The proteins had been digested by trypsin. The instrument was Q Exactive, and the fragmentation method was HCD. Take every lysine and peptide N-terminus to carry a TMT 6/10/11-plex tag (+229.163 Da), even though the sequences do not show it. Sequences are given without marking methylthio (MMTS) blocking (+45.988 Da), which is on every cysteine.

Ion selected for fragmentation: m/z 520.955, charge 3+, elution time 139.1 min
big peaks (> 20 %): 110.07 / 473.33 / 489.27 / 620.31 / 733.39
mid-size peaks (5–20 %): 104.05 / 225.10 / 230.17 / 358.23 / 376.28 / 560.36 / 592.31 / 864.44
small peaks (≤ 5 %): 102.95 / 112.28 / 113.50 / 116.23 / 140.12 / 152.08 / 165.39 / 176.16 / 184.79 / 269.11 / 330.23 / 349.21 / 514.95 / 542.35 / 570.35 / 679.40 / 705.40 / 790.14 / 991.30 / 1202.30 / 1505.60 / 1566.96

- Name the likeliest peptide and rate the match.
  {"QMMLMHSPK": "near certain"}

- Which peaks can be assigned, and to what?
  imm(M) (104.05); imm(H) (110.07); int HS (225.10); tag ion (230.17); int MH (269.11); a1 (330.23); y4++ (349.21); b1 (358.23); y1 (376.28); y2 (473.33); b2 (489.27); p-H2O+++ (514.95); y3-H2O (542.35); y3 (560.36); a3 (592.31); b3 (620.31); y4-H2O (679.40); a4 (705.40); b4 (733.39); b5 (864.44)

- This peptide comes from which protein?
  ATP synthase F(0) complex subunit a (MT-ATP6, O79432), residues 56 to 64; it is shared, with other genes numbering 1.

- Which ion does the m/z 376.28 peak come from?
  Ion: y1. m/z: 376.28. Corresponds to the last residue (K), charge 1+.